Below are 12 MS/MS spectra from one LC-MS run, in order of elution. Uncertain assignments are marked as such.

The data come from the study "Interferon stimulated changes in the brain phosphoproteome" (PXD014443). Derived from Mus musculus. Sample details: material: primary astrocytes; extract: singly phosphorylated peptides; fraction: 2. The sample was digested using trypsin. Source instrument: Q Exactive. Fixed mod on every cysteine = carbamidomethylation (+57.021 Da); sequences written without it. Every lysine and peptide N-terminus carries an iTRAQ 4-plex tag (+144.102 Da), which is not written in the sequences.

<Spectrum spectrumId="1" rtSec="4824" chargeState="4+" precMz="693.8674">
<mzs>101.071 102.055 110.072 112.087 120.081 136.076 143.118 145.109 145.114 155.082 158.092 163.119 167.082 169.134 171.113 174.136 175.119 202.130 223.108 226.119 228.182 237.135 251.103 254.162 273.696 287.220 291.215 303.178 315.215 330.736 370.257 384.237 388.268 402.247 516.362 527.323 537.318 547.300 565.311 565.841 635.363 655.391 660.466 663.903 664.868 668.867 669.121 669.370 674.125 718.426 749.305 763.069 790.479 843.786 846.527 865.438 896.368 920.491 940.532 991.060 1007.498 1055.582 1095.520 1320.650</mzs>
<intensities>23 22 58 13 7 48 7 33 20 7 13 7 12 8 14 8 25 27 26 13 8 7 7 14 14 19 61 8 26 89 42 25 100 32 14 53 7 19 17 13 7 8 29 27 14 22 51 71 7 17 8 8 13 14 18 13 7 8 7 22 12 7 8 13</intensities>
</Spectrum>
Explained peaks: 291.215 is y1+, 388.268 is y2+, 660.466 is y3+, 330.736 is y3++, 846.527 is y5+, 565.841 is y8++, 663.903 is y10++, 790.479 is y12++, 527.323 is y12+++, 202.130 is b1+, 315.215 is b2+, 402.247 is b3+, 565.311 is b4+, 370.257 is y2-H2O+, 655.391 is y10-NH3++, 384.237 is b3-H2O+, 547.300 is b4-H2O+, 174.136 is a1+, 287.220 is a2+, 537.318 is a4+, 669.121 is prec-H3PO4++++, 143.118 is internal VA-CO, 171.113 is internal VA, 223.108 is internal SY-CO, 251.103 is internal SY, 254.162 is internal PR, 635.363 is internal PRPVGQ, 101.071 is immonium Q, 102.055 is immonium E, 112.087 is immonium R-NH3, 136.076 is immonium Y, 145.109 is intact tag, 669.370 is prec-H3PO4++++ 13C
Ranked matches:
* GLSYETTES(ph)PRPVGQVADKPK selected as M+1 (prob. 0.55)
* GLSYET(ph)TESPRPVGQVADKPK selected as M+1 (prob. 0.25)
* GLSYETT(ph)ESPRPVGQVADKPK selected as M+1 (prob. 0.15)
Source protein: Reticulon-1 (Rtn1, Q8K0T0); Organism: Mus musculus

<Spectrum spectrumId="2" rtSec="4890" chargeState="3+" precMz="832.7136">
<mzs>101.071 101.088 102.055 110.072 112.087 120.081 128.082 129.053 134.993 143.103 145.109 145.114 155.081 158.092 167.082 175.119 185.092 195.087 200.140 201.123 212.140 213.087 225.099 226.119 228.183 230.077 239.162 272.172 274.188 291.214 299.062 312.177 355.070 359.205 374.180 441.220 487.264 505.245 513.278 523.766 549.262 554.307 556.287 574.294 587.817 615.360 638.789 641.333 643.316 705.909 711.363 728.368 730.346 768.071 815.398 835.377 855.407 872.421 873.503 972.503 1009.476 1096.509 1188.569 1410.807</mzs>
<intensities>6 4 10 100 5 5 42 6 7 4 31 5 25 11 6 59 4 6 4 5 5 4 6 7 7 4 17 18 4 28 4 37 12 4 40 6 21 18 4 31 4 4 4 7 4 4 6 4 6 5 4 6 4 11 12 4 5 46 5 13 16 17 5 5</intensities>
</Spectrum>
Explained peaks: 175.119 is y1+, 312.177 is y2+, 441.220 is y3+, 554.307 is y4+, 641.333 is y5+, 728.368 is y6+, 815.398 is y7+, 872.421 is y8+, 1009.476 is y9+, 505.245 is y9++, 1096.509 is y10+, 374.180 is b2+, 487.264 is b3+, 574.294 is b4+, 158.092 is y1-NH3+, 855.407 is y8-NH3+, 556.287 is b4-H2O+, 643.316 is b5-H3PO4+, 730.346 is b6-H3PO4+, 1188.569 is b11-H3PO4+, 195.087 is internal HG, 201.123 is internal LS, 225.099 is internal SH, 102.055 is immonium E, 110.072 is immonium H, 112.087 is immonium R-NH3, 145.109 is intact tag
Ranked matches:
* NDLSS(ph)SSGSLNLSHGSSSLEHR selected as M+1 (prob. 0.35)
* NDLSSSSGS(ph)LNLSHGSSSLEHR selected as M+1 (prob. 0.25)
* NDLSSS(ph)SGSLNLSHGSSSLEHR selected as M+1 (prob. 0.20)
* NDLSSSS(ph)GSLNLSHGSSSLEHR selected as M+1 (prob. 0.10)
Source protein: Rho guanine nucleotide exchange factor 10 (Arhgef10, Q8C033); Organism: Mus musculus

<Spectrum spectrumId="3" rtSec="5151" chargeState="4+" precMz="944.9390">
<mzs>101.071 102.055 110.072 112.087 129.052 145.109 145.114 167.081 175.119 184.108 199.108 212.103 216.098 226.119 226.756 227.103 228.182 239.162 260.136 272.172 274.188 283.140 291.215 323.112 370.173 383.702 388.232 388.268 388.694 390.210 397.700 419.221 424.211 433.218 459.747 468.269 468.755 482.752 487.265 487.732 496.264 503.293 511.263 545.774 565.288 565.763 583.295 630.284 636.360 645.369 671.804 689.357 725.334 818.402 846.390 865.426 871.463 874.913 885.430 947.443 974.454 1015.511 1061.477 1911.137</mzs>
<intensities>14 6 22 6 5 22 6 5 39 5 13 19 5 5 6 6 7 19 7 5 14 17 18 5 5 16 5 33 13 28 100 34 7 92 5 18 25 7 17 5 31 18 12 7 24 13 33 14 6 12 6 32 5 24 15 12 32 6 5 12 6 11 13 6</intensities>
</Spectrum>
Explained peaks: 175.119 is y1+, 390.210 is y3+, 503.293 is y4+, 689.357 is y6+, 818.402 is y7+, 947.443 is y8+, 1061.477 is y9+, 260.136 is b1+, 496.264 is b3+, 583.295 is b4+, 397.700 is b6++, 865.426 is b7+, 433.218 is b7++, 482.752 is b8++, 511.263 is b9++, 630.284 is y11-H2O++, 565.288 is b4-H2O+, 388.694 is b6-H2O++, 424.211 is b7-H2O++, 545.774 is b10-H3PO4++, 468.269 is a3+, 184.108 is internal PN-CO, 199.108 is internal PE-CO, 212.103 is internal PN, 216.098 is internal NT, 226.119 is internal PAG, 227.103 is internal PE, 283.140 is internal PNA, 370.173 is internal SPNA, 388.232 is internal KD, 101.071 is immonium Q, 102.055 is immonium E, 110.072 is immonium H, 112.087 is immonium R-NH3, 145.109 is intact tag
Ranked matches:
* DVHSPNAVGS(ph)PEGSLKDPAGNTSENEEGEISQR selected as M+1 (prob. 0.75)
* DVHSPNAVGS(ph)PEGSLKDPAGN(deam)TSENEEGEISQR (prob. 0.10)
* other (prob. 0.15)
Source protein: Zinc finger protein 768 (Znf768, Q8R0T2); Organism: Mus musculus

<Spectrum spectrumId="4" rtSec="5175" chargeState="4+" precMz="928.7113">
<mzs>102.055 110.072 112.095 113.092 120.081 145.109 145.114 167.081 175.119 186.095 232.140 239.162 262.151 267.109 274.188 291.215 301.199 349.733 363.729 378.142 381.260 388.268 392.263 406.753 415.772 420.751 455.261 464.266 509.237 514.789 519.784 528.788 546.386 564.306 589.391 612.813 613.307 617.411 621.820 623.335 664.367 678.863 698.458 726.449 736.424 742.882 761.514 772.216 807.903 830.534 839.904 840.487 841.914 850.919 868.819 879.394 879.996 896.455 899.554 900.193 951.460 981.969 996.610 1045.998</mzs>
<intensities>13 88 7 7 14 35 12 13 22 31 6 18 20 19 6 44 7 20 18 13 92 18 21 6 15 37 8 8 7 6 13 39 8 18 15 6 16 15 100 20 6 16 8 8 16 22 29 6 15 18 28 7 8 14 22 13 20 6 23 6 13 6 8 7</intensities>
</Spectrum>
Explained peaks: 291.215 is y1+, 392.263 is y2+, 761.514 is y4+, 381.260 is y4++, 589.391 is b3+, 726.449 is b4+, 363.729 is b4++, 840.487 is b5+, 420.751 is b5++, 464.266 is b6++, 528.788 is b7++, 564.306 is b8++, 621.820 is b9++, 742.882 is b11++, 850.919 is b13++, 1045.998 is b16++, 274.188 is y1-NH3+, 830.534 is y5-H3PO4+, 415.772 is y5-H3PO4++, 455.261 is b6-H2O++, 519.784 is b7-H2O++, 612.813 is b9-H2O++, 613.307 is b9-NH3++, 841.914 is b13-H2O++, 698.458 is a4+, 267.109 is internal EH, 509.237 is internal EHEL, 102.055 is immonium E, 110.072 is immonium H, 120.081 is immonium F, 145.109 is intact tag
Ranked matches:
* KTAHNSEADLEESFNEHELEPSS(ph)PKTK selected as M+1 (prob. 0.98)
Formula: C145[13C]12H249N40[15N]4O57P; Theoretical neutral mass: 3709.7960 Da; Source protein: PHD finger protein 6 (Phf6, Q9D4J7); Organism: Mus musculus

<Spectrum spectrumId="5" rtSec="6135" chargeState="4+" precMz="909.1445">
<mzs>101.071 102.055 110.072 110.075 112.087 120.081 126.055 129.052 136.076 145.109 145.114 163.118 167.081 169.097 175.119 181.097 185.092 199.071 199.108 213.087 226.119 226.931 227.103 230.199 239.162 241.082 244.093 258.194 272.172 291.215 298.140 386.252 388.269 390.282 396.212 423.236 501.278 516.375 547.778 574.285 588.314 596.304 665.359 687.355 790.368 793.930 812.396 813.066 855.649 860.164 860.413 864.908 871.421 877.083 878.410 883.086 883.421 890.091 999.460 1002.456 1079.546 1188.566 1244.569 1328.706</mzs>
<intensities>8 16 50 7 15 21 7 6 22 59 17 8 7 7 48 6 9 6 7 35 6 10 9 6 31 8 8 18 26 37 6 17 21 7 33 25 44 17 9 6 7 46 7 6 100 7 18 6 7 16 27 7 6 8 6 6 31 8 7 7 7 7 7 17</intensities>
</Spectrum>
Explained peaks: 175.119 is y1+, 423.236 is y3+, 396.212 is y6++, 258.194 is b1+, 386.252 is b2+, 501.278 is b3+, 588.314 is b4+, 790.368 is b6+, 1002.456 is b8+, 547.778 is y9-H3PO4++, 596.304 is y10-H3PO4++, 230.199 is a1+, 185.092 is internal DP-CO, 213.087 is internal DP, 244.093 is internal QD, 101.071 is immonium Q, 102.055 is immonium E, 110.072 is immonium H, 112.087 is immonium R-NH3, 120.081 is immonium F, 145.109 is intact tag
Ranked matches:
* LQDSSDPDTGSEEEVSSRLS(ph)PPHS(ph)PRDFTR selected as M+1 (prob. 0.50)
* LQDSSDPDTGS(ph)EEEVSSRLSPPHS(ph)PRDFTR selected as M+1 (prob. 0.10)
* LQDSSDPDTGSEEEVSS(ph)RLSPPHS(ph)PRDFTR selected as M+1 (prob. 0.10)
* LQDSSDPDTGSEEEVS(ph)SRLSPPHS(ph)PRDFTR selected as M+1 (prob. 0.10)
* other (prob. 0.20)

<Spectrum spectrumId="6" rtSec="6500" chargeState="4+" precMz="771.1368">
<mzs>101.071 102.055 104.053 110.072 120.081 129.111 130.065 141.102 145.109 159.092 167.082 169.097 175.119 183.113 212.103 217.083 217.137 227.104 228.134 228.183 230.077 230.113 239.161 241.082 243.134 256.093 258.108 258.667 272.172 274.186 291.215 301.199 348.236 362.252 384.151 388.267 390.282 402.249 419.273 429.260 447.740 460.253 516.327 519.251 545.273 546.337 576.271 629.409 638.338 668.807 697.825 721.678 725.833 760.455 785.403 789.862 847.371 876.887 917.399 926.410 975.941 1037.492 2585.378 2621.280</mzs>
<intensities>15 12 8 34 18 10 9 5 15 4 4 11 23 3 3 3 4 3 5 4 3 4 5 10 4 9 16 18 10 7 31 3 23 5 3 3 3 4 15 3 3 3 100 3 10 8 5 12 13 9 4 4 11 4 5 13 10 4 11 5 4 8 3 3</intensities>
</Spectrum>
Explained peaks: 291.215 is y1+, 348.236 is y2+, 419.273 is y3+, 516.327 is y4+, 258.667 is y4++, 629.409 is y5+, 760.455 is y6+, 638.338 is b6+, 785.403 is b7+, 1037.492 is b9+, 519.251 is b9++, 576.271 is b10++, 668.807 is b12++, 725.833 is b14++, 789.862 is b15++, 847.371 is b16++, 926.410 is b18++, 975.941 is b19++, 274.186 is y1-NH3+, 402.249 is y3-NH3+, 917.399 is b18-H2O++, 141.102 is internal PA-CO, 169.097 is internal PA, 228.134 is internal VQ, 230.077 is internal DN, 230.113 is internal QE-CO, 243.134 is internal EI, 258.108 is internal QE, 101.071 is immonium Q, 102.055 is immonium E, 104.053 is immonium M, 110.072 is immonium H, 120.081 is immonium F, 145.109 is intact tag
Ranked matches:
* GGPPGQFHDNANGGQN(deam)GTVQEIMIPAGK selected as M+1 (prob. 0.90)
Formula: C126[13C]6H206N38[15N]2O43S; Theoretical neutral mass: 3079.5025 Da; Source protein: Far upstream element-binding protein 2 (Khsrp, Q3U0V1); Organism: Mus musculus

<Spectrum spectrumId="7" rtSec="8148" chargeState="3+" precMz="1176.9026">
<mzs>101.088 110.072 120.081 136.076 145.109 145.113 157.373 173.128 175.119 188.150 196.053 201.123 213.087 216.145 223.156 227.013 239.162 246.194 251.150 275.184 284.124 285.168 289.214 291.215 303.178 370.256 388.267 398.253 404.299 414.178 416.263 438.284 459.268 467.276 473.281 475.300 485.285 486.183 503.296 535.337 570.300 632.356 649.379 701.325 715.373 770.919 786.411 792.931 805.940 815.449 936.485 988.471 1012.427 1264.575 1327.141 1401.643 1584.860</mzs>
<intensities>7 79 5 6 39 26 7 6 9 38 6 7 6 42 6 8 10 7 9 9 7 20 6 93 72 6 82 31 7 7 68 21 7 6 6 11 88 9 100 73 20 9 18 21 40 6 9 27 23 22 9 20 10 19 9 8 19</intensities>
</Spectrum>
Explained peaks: 291.215 is y1+, 438.284 is y2+, 535.337 is y3+, 649.379 is y4+, 216.145 is b1+, 303.178 is b2+, 416.263 is b3+, 503.296 is b4+, 715.373 is b6+, 786.411 is b7+, 988.471 is b9+, 1264.575 is b11+, 1401.643 is b12+, 701.325 is b12++, 632.356 is y4-NH3+, 285.168 is b2-H2O+, 398.253 is b3-H2O+, 485.285 is b4-H2O+, 188.150 is a1+, 275.184 is a2+, 388.267 is a3+, 475.300 is a4+, 173.128 is internal SL-CO, 201.123 is internal SL, 213.087 is internal PD, 223.156 is internal HI-CO, 251.150 is internal HI, 284.124 is internal PDA, 414.178 is internal FEH, 486.183 is internal PDASD, 110.072 is immonium H, 120.081 is immonium F, 145.109 is intact tag
Ranked matches:
* ASLSPDASDFEHITADT(ph)PSRPLSATSNPFK selected as M+1 (prob. 0.25)
* ASLSPDASDFEHITADTPSRPLS(ph)ATSNPFK selected as M+1 (prob. 0.20)
* ASLSPDASDFEHIT(ph)ADTPSRPLSATSNPFK selected as M+1 (prob. 0.20)
* ASLSPDASDFEHITADTPS(ph)RPLSATSNPFK selected as M+1 (prob. 0.20)
Source protein: Cytospin-B (Specc1, Q5SXY1); Organism: Mus musculus

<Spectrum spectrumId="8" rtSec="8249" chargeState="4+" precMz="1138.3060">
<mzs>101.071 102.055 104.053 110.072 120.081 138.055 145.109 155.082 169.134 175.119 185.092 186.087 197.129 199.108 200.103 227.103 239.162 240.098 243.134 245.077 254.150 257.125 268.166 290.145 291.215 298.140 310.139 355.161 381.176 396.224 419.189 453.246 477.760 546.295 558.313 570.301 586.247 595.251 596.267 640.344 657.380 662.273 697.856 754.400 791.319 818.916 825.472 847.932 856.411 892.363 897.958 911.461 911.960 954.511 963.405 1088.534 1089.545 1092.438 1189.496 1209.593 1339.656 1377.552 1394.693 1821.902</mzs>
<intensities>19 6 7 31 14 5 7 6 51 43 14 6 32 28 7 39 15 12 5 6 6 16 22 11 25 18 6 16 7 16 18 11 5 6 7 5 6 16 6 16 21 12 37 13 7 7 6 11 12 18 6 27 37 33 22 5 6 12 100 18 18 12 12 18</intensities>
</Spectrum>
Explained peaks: 175.119 is y1+, 290.145 is y2+, 419.189 is y3+, 662.273 is y5+, 791.319 is y6+, 892.363 is y7+, 963.405 is y8+, 1092.438 is y9+, 1189.496 is y10+, 595.251 is y10++, 1377.552 is y12+, 558.313 is b3+, 657.380 is b4+, 825.472 is b6+, 954.511 is b7+, 477.760 is b7++, 640.344 is b10++, 1394.693 is b11+, 697.856 is b11++, 754.400 is b12++, 818.916 is b13++, 1821.902 is b15+, 911.461 is b15++, 1088.534 is b18++, 586.247 is y10-H2O++, 1209.593 is b21-NH3++, 169.134 is internal VP-CO, 186.087 is internal GQ, 197.129 is internal VP, 199.108 is internal EP-CO, 200.103 is internal AQ, 227.103 is internal EP, 243.134 is internal LE, 245.077 is internal DE, 257.125 is internal AQG, 268.166 is internal VPA, 298.140 is internal PAE, 355.161 is internal QPE, 396.224 is internal PVAQ, 453.246 is internal PVAQG, 101.071 is immonium Q, 102.055 is immonium E, 104.053 is immonium M, 145.109 is intact tag, 911.960 is b15++ 13C
Ranked matches:
* EQRVPAEPLDDLEGQPEQTGTLEVPVAQGMPEATEQDEDR selected as M+2 (prob. 0.90)
Formula: C187[13C]3H303N52[15N]O74S; Theoretical neutral mass: 4547.1368 Da; Source protein: Nestin (Nes, Q6P5H2); Organism: Mus musculus

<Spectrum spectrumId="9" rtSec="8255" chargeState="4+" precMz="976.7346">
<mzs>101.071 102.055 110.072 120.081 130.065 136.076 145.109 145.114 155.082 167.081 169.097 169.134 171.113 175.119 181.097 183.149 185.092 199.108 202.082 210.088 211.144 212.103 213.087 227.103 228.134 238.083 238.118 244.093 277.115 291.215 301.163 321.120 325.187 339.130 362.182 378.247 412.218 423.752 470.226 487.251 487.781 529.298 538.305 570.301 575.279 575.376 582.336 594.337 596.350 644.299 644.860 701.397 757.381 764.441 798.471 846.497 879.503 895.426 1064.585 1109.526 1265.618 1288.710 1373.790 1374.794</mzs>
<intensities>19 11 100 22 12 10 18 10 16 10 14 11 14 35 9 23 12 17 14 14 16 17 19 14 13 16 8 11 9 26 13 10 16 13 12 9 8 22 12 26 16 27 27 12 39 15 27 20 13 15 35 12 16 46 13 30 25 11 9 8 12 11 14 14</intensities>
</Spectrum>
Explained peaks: 175.119 is y1+, 575.279 is y5+, 846.497 is b6+, 423.752 is b6++, 487.781 is b7++, 538.305 is b8++, 1288.710 is b10+, 644.860 is b10++, 701.397 is b11++, 644.299 is y6-H3PO4+, 757.381 is y7-H3PO4+, 1109.526 is y10-H3PO4+, 1265.618 is y12-H3PO4+, 529.298 is b8-H2O++, 212.103 is internal GPG, 325.187 is internal NLP, 101.071 is immonium Q, 102.055 is immonium E, 110.072 is immonium H, 120.081 is immonium F, 145.109 is intact tag
Ranked matches:
* RLFLGDQTVNLPTSGPGTPDSIEGVSQHLS(ph)PESSR selected as M+1 (prob. 0.90)
Formula: C161[13C]3H265N47[15N]O60P; Theoretical neutral mass: 3901.8969 Da; Source protein: Bridge-like lipid transfer protein family member 1 (Bltp1, A2AAE1); Organism: Mus musculus

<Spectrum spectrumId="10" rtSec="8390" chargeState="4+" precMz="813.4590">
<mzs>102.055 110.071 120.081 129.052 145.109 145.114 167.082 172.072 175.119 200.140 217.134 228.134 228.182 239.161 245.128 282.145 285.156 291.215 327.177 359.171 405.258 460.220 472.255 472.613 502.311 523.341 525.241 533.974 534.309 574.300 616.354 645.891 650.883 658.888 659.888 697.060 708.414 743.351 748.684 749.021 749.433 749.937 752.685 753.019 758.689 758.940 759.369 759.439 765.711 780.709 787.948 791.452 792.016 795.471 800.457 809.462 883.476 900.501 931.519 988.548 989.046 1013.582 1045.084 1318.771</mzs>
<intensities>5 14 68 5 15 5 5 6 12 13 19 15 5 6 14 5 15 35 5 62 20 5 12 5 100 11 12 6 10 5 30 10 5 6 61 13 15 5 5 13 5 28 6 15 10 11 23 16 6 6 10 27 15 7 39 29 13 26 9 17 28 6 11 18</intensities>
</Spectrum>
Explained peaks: 291.215 is y1+, 405.258 is y2+, 502.311 is y3+, 616.354 is y4+, 900.501 is y7+, 1013.582 is y8+, 523.341 is b5++, 1318.771 is b8+, 659.888 is b8++, 708.414 is b9++, 472.613 is b9+++, 758.940 is b10++, 809.462 is b11++, 931.519 is b13++, 988.548 is b14++, 1045.084 is b15++, 697.060 is b15+++, 883.476 is y7-NH3+, 650.883 is b8-H2O++, 749.937 is b10-H2O++, 800.457 is b11-H2O++, 172.072 is internal GN, 200.140 is internal NL-CO, 217.134 is internal PF-CO, 228.134 is internal NL, 245.128 is internal PF, 285.156 is internal IGN, 359.171 is internal PFN, 460.220 is internal TPFN, 472.255 is internal PFNL, 102.055 is immonium E, 120.081 is immonium F, 145.109 is intact tag, 759.439 is b10++ 13C, 989.046 is b14++ 13C
Ranked matches:
* KQKVEGSEPTTPFNLFIGNLNPNK selected as M+2 (prob. 0.98)
Formula: C136[13C]12H238N36[15N]4O41; Theoretical neutral mass: 3247.8052 Da; Source protein: Nucleolin (Ncl, P09405); Organism: Mus musculus

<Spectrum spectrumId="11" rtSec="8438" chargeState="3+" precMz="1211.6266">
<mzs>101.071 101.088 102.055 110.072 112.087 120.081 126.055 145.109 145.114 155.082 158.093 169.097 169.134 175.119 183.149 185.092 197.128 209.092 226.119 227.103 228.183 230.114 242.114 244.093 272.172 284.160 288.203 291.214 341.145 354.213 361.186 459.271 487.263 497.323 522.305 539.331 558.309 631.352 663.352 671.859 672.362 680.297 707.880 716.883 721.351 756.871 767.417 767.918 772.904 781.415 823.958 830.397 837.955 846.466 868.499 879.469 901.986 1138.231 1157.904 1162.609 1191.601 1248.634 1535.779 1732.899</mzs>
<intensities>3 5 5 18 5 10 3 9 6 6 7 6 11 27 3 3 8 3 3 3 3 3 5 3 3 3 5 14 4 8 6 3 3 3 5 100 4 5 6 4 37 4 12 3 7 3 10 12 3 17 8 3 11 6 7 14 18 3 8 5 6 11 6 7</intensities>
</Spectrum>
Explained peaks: 175.119 is y1+, 539.331 is y5+, 879.469 is y8+, 1191.601 is y11+, 1248.634 is y12+, 1535.779 is y15+, 361.186 is b2+, 721.351 is b9++, 756.871 is b10++, 830.397 is b11++, 158.093 is y1-NH3+, 354.213 is y3-NH3+, 522.305 is y5-NH3+, 558.309 is b7-H3PO4++, 672.362 is b9-H3PO4++, 707.880 is b10-H3PO4++, 781.415 is b11-H3PO4++, 837.955 is b12-H3PO4++, 901.986 is b13-H3PO4++, 155.082 is internal GP, 169.097 is internal PA, 169.134 is internal PV-CO, 185.092 is internal PS, 197.128 is internal PV, 226.119 is internal QP, 242.114 is internal GPS, 244.093 is internal QD, 284.160 is internal PVS, 341.145 is internal PQD, 101.071 is immonium Q, 102.055 is immonium E, 112.087 is immonium R-NH3, 120.081 is immonium F, 145.109 is intact tag
Ranked matches:
* TDS(ph)REQKLDAFLQPVSSLGPSQPQDPAPVR selected as M+1 (prob. 0.80)
* T(ph)DSREQKLDAFLQPVSSLGPSQPQDPAPVR selected as M+1 (prob. 0.10)
Source protein: DNA mismatch repair protein Mlh1 (Mlh1, Q9JK91); Organism: Mus musculus

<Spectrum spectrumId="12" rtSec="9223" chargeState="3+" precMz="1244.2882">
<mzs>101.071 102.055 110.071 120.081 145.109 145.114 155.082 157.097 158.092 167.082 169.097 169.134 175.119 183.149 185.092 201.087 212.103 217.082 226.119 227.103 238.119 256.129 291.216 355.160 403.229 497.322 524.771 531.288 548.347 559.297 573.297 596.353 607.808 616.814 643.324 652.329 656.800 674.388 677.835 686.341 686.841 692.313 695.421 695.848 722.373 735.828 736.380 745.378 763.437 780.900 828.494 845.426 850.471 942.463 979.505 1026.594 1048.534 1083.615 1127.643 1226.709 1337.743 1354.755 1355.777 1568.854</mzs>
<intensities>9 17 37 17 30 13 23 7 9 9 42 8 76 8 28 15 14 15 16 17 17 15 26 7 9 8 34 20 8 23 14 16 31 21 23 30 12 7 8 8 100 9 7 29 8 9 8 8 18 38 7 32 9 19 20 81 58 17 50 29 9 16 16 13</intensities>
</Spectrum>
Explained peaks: 175.119 is y1+, 403.229 is y3+, 531.288 is y4+, 828.494 is y7+, 1026.594 is y9+, 1127.643 is y10+, 1226.709 is y11+, 1568.854 is y14+, 548.347 is b2+, 763.437 is b5+, 850.471 is b6+, 979.505 is b7+, 158.092 is y1-NH3+, 1337.743 is y12-NH3+, 674.388 is b4-H2O+, 1048.534 is b8-H3PO4+, 524.771 is b8-H3PO4++, 573.297 is b9-H3PO4++, 616.814 is b10-H3PO4++, 656.800 is b10-H2O++, 652.329 is b11-H3PO4++, 692.313 is b11-H2O++, 695.848 is b12-H3PO4++, 735.828 is b12-H2O++, 745.378 is b13-H3PO4++, 780.900 is b14-H3PO4++, 845.426 is b15-H3PO4++, 157.097 is internal PS-CO, 167.082 is internal PS-H2O, 185.092 is internal PS, 201.087 is internal AE, 217.082 is internal SE, 238.119 is internal PSA-H2O, 256.129 is internal PSA, 101.071 is immonium Q, 102.055 is immonium E, 145.109 is intact tag
Ranked matches:
* MKGSASES(ph)PSASVAEATTTDVQVTPTALLQLDR selected as M+1 (prob. 0.98)
Formula: C148[13C]6H262N41[15N]2O59PS; Theoretical neutral mass: 3728.8423 Da; Source protein: Ribosomal L1 domain-containing protein 1 (Rsl1d1, Q8BVY0); Organism: Mus musculus